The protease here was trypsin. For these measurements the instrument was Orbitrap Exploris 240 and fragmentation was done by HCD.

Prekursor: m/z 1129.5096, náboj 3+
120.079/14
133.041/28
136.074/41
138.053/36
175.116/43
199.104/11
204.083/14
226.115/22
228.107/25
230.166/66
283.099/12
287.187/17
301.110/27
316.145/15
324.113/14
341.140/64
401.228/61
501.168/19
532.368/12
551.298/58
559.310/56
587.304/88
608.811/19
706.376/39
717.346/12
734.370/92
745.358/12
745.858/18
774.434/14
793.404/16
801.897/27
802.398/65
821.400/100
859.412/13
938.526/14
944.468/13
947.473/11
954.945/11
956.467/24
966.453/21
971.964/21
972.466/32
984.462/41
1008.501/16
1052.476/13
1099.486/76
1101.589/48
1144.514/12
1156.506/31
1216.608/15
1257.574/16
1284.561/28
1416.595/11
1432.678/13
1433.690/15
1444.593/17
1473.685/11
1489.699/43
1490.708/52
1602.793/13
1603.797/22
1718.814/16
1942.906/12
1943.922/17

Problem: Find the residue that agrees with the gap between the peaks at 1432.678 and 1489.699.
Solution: gap=57.021; residue=glycine (G); residue mass=57.021

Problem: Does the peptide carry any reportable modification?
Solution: Yes - a TMT 6/10/11-plex tag on the N-terminus, deamidation on N7, carbamidomethylation on C10, carbamidomethylation on C21 and a TMT 6/10/11-plex tag on K23.

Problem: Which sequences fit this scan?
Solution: [TMT6plex]-GNWFSYN[Deamidated]GQC[Carbamidomethyl]PQDIGSEDYFC[Carbamidomethyl]VK[TMT6plex]R
Match confidence: 99%

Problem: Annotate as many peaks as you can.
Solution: imm. F at 120.079 | imm. C(cam) at 133.041 | imm. Y at 136.074 | y1 at 175.116 | PQ internal at 226.115 | whole tag at 230.166 | b1 at 287.187 | N[Deamidated]GQ internal at 301.110 | PQD internal at 341.140 | b2 at 401.228 | C[Carbamidomethyl]PQD internal at 501.168 | y2 at 532.368 | y6^2+ at 551.298 | a3 at 559.310 | b3 at 587.304 | y7^2+ at 608.811 | a4 at 706.376 | b4-NH3 at 717.346 | b4 at 734.370 | y10^2+ at 745.358 | y10^2+ iso1 at 745.858 | y4-NH3 at 774.434 | a5 at 793.404 | y11^2+ at 801.897 | b5 at 821.400 | y12^2+ at 859.412 | y5 at 938.526 | a6 at 956.467 | b6-H2O at 966.453 | y14^2+ at 971.964 | y14^2+ iso1 at 972.466 | b6 at 984.462 | b7 at 1099.486 | y6 at 1101.589 | y17^2+ at 1144.514 | b8 at 1156.506 | y7 at 1216.608 | b9 at 1284.561 | a10 at 1416.595 | y9 at 1432.678 | y9 iso1 at 1433.690 | b10 at 1444.593 | y10 at 1489.699 | y10 iso1 at 1490.708 | y11 at 1602.793 | y11 iso1 at 1603.797 | y14 at 1942.906 | y14 iso1 at 1943.922

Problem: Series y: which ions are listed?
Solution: y1, y2, y5, y6, y7, y9, y10, y11, y12, y14 and y17.

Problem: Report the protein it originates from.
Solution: Probable E3 ubiquitin-protein ligase HERC4 (Herc4, Q6PAV2), residues 343 to 366.

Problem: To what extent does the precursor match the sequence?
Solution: The mass error is -13.8 ppm, as the calculated m/z is 1129.5252.

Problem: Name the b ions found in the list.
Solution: b1, b2, b3, b4, b5, b6, b7, b8, b9 and b10.